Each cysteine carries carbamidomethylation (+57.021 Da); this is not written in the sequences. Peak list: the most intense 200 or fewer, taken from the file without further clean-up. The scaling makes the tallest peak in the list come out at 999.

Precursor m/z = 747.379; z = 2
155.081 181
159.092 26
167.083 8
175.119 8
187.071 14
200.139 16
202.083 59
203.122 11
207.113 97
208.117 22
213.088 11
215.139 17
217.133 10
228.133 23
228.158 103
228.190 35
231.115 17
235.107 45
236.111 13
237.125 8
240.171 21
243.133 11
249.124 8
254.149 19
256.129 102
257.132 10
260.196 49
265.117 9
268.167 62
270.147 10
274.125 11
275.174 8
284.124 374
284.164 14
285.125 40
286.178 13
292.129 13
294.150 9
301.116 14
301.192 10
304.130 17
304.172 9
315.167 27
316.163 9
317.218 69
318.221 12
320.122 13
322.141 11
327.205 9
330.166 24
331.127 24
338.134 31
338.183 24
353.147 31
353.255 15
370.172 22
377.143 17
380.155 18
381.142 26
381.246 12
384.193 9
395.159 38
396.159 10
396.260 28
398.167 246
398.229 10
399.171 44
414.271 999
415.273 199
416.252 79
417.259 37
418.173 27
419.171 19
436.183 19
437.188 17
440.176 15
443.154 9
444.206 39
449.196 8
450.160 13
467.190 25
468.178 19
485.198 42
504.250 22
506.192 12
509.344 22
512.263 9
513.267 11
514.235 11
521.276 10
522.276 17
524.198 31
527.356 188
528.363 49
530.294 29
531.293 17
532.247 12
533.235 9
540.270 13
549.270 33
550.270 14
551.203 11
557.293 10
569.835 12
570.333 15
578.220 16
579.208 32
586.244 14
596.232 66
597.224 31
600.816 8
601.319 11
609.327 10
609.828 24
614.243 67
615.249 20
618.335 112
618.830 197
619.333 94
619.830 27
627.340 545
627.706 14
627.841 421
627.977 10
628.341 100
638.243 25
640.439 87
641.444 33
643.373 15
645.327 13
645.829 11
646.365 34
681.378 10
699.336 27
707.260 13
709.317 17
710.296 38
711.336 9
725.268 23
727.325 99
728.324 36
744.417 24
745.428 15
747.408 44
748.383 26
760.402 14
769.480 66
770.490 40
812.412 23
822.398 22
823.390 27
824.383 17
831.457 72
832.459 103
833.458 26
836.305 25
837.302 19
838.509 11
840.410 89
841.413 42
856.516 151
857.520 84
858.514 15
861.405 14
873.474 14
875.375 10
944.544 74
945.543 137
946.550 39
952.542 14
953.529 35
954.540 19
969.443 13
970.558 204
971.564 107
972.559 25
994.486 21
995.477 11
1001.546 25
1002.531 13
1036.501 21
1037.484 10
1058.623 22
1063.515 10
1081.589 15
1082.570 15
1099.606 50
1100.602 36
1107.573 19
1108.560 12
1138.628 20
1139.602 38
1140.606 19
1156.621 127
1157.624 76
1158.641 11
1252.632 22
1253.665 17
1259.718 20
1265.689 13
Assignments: internal-PG = 155.081 | internal-GE = 187.071 | internal-NS = 202.083 | a2 = 213.088 | internal-EI-CO = 215.139 | internal-EI = 243.133 | y2 = 260.196 | internal-LPG = 268.167 | internal-EPG = 284.124 | internal-EPG+i = 285.125 | internal-GEN = 301.116 | y3 = 317.218 | y3+i = 318.221 | b3-H2O = 320.122 | internal-SEI = 330.166 | internal-ENS = 331.127 | b3 = 338.134 | b4-H2O = 377.143 | b4 = 395.159 | b4+i = 396.159 | y4-H2O = 396.260 | internal-PGEN = 398.167 | internal-PGEN+i = 399.171 | y4 = 414.271 | y4+i = 415.273 | internal-NSEI = 444.206 | internal-PGENS = 485.198 | b5-H2O = 506.192 | b5 = 524.198 | y5 = 527.356 | y5+i = 528.363 | internal-PGENSE = 614.243 | internal-PGENSE+i = 615.249 | y12-H2O(2+) = 618.335 | y12-NH3(2+) = 618.830 | y12-NH3(2+)+i = 619.333 | y12-NH3(2+)+2i = 619.830 | y12(2+) = 627.340 | y12(2+)+i = 627.841 | y12(2+)+2i = 628.341 | b6 = 638.243 | y6 = 640.439 | y6+i = 641.444 | b7-H2O = 707.260 | b7 = 725.268 | y7 = 769.480 | y7+i = 770.490 | b8-H2O = 836.305 | b8-H2O+i = 837.302 | y8-H2O = 838.509 | y8 = 856.516 | y8+i = 857.520 | y9-H2O = 952.542 | y9-NH3 = 953.529 | y9-NH3+i = 954.540 | y9 = 970.558 | y9+i = 971.564 | y9+2i = 972.559 | y10-H2O = 1081.589 | y10-NH3 = 1082.570 | y10 = 1099.606 | y10+i = 1100.602 | y11-NH3 = 1139.602 | y11-NH3+i = 1140.606 | y11 = 1156.621 | y11+i = 1157.624 | y12 = 1253.665
Shortlist:
1. [Gln->pyro-Glu]-QEPGENSEILPGLK, probability 99%
PTMs: cyclisation to pyroglutamate on the N-terminus
Theoretical neutral mass: 1492.7409 Da
Bonds covered: 11 of 13
Apparently also in the isolation window: SFSNIISTLNPTAK [z=2] - b2 = 235.107 | b3 = 322.141 | y4 = 416.252 | b4 = 436.183 | y5 = 530.294 | b5 = 549.270 | y6 = 643.373 | y8 = 831.457 | y9 = 944.544

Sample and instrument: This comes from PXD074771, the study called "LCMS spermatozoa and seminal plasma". The material is from Equus caballus. The sample: material: spermatozoa (semen pellet). enzyme=trypsin. Precursors were fragmented using HCD; instrument: Q Exactive HF.